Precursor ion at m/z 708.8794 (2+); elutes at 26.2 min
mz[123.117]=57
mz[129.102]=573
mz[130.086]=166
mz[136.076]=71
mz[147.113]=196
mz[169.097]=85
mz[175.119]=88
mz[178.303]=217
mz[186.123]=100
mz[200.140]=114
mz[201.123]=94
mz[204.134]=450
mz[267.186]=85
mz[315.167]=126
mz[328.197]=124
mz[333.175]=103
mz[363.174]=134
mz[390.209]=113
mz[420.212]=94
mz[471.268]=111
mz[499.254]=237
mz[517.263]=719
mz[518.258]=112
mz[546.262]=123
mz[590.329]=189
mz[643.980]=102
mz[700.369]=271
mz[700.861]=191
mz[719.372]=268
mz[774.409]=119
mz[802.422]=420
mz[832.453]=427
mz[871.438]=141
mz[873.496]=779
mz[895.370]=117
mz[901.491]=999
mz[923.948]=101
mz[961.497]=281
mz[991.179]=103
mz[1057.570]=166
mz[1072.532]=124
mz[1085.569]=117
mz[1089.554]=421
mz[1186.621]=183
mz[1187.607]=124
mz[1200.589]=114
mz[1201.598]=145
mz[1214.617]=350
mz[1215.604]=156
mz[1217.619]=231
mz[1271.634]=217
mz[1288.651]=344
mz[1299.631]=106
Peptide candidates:
- KAQQELETVQRS 99%
PTMs: none; Elemental formula: C58H101N19O22; Measured neutral mass: 1415.744 Da; Order not shown by the fragments: T8-V9, Q10-S12
Assignments: 390.209 y(3) | 590.329 y(5) | 719.372 y(6) | 832.453 y(7) | 961.497 y(8) | 1089.554 y(9) | 1217.619 y(10) | 1288.651 y(11) | 200.140 b(2) | 328.197 b(3) | 471.268 y(4)-H2O | 1072.532 y(9)-NH3 | 1200.589 y(10)-NH3 | 1271.634 y(11)-NH3 | 700.369 precursor-NH3^2+ | 499.254 internal-QQEL | 1201.598 y(10)-NH3 M+1

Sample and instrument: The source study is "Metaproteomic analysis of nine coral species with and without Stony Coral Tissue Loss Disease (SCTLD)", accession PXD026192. Coral skeleton with tissue was lysed in 5% SDS by brushing and tip sonication, then reduced (DTT), alkylated (CAA) and trypsin-digested on micro S-traps; label-free bottom-up LC-MS/MS on an Orbitrap Fusion Lumos. Recorded for this sample: organism: Pseudodiploria strigosa; material: coral nubbin (tissue with skeleton). Enzyme used for proteolysis: trypsin. MS/MS acquired on Orbitrap Fusion Lumos.